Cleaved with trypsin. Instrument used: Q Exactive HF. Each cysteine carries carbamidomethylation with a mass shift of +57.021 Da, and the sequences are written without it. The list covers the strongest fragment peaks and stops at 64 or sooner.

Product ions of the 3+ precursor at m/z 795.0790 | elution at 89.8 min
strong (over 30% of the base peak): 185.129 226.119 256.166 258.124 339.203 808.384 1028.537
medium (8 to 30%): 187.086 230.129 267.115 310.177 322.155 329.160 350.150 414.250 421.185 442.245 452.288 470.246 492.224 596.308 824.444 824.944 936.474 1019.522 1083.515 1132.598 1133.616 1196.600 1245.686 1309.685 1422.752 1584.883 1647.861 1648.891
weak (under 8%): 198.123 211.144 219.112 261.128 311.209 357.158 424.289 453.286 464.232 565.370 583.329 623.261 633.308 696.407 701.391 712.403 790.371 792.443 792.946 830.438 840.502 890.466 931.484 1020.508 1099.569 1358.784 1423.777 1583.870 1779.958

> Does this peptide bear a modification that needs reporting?
Yes. Modification entry: oxidation on M12.

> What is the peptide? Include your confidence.
IAAWYMPQIILM[Oxidation]KPDGTQYK (near certain, 99%)

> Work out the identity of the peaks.
  185.129 b2
  339.203 int(PQI)
  256.166 b3
  808.384 y7
  1196.600 y10
  421.185 int(AWY)
  452.288 int(PQII)
  596.308 y5
  329.160 int(AAW)
  1309.685 y11
  824.944 y14 2+ isotope
  936.474 y8
  414.250 a4
  310.177 y2
  824.444 y14 2+
  470.246 int(MPQI)
  1132.598 y10-CH4SO
  442.245 b4
  1083.515 y9
  1019.522 y9-CH4SO
  1245.686 y11-CH4SO
  492.224 int(AAWY)
  1584.883 y14-CH4SO isotope
  1583.870 y14-CH4SO
  357.158 int(MPQ)
  790.371 y7-H2O
  565.370 int(PQIIL)
  712.403 int(PQIILM[Oxidation])
  792.946 y14-CH4SO 2+ isotope
  792.443 y14-CH4SO 2+

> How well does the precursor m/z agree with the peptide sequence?
Error in ppm: +1.5 (calculated m/z 795.0778).

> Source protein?
ABC transporter family substrate-binding protein (NMQ05_07820, A0ACD4BA27, Microbacterium maritypicum), residues 86 to 105 (not unique: other genes encoding it, 2).

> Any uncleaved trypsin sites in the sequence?
None.